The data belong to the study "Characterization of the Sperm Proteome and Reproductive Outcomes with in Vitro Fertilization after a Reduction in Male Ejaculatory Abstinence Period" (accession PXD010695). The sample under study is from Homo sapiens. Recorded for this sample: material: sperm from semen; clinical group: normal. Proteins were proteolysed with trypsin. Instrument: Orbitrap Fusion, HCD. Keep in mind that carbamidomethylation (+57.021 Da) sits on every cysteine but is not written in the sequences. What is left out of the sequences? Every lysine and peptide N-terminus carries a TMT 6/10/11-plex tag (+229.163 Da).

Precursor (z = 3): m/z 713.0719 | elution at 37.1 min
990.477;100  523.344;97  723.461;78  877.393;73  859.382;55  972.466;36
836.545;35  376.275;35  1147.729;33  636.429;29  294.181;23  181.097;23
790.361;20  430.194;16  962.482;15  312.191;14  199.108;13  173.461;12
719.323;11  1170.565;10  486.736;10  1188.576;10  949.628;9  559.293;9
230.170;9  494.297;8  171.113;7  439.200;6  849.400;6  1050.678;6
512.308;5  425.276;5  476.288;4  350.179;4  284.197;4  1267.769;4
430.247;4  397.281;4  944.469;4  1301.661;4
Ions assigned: 990.477 b7 | 523.344 y2 | 723.461 y4 | 877.393 b6 | 859.382 b6-H2O | 972.466 b7-H2O | 836.545 y5 | 376.275 y1 | 1147.729 y8 | 636.429 y3 | 294.181 IPT-H2O internal | 181.097 PT-H2O internal | 790.361 b5 | 962.482 a7 | 312.191 IPT internal | 199.108 PT internal | 719.323 b4 | 1170.565 b9-H2O | 1188.576 b9 | 949.628 y6 | 559.293 b3 | 230.170 cleaved tag | 171.113 PT-CO internal | 849.400 a6 | 1050.678 y7 | 512.308 PTLLS internal | 425.276 IPTL internal | 430.247 b2 | 1301.661 b10
Putative peptide: AEECASIPTLLSLFK - confident
Mods: only the fixed ones; Precursor error: +1.5 ppm; Explained intensity: 91%; Bonds covered: 13 of 14; Protein: Dynein axonemal heavy chain 8 (DNAH8, Q96JB1); Location: 2675-2689; Observed mass: 2136.194 Da